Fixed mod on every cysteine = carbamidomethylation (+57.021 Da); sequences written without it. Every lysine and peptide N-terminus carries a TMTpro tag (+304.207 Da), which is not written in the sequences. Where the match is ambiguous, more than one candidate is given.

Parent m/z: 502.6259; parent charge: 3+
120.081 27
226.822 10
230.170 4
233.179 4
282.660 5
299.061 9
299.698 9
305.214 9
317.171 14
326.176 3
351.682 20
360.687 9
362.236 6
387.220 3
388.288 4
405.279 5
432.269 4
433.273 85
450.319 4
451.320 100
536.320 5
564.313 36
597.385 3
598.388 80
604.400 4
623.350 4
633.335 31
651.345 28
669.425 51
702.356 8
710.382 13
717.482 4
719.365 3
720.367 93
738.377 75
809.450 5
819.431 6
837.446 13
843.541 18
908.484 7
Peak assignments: 451.320 [y1], 598.388 [y2], 299.698 [y2^2+], 669.425 [y3], 362.236 [b1], 433.273 [b2], 564.313 [b3], 651.345 [b4], 738.377 [b5], 837.446 [b6], 908.484 [b7], 633.335 [b4-H2O], 720.367 [b5-H2O], 819.431 [b6-H2O], 405.279 [a2], 536.320 [a3], 623.350 [a4], 710.382 [a5], 809.450 [a6], 120.081 [imm. F], 305.214 [tag ion]
Call: GAMSSVAFK, 0.99
Theoretical neutral mass: 1504.8569 Da
Protein match: ADP-L-glycero-D-manno-heptose-6-epimerase (rfaD, Q6MHK5)
Position in protein: 179-187
Species: Bdellovibrio bacteriovorus
Measured neutral mass: 1504.856 Da
Order not fixed by the main ion series: none

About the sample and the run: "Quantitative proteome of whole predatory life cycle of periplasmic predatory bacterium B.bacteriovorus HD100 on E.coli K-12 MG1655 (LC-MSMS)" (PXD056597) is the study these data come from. The sample derives from Bdellovibrio bacteriovorus HD100. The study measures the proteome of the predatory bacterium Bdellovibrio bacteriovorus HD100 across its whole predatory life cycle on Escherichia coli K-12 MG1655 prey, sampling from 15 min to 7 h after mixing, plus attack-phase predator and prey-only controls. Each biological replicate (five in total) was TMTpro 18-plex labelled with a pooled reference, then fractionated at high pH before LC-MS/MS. Sample conditions: strain: HD100 and K-12 MG1655; material: cell pellet; genotype: wild type; medium: Ca/HEPES buffer. Digestion: trypsin. The experiment used Orbitrap Fusion Lumos as its mass spectrometer.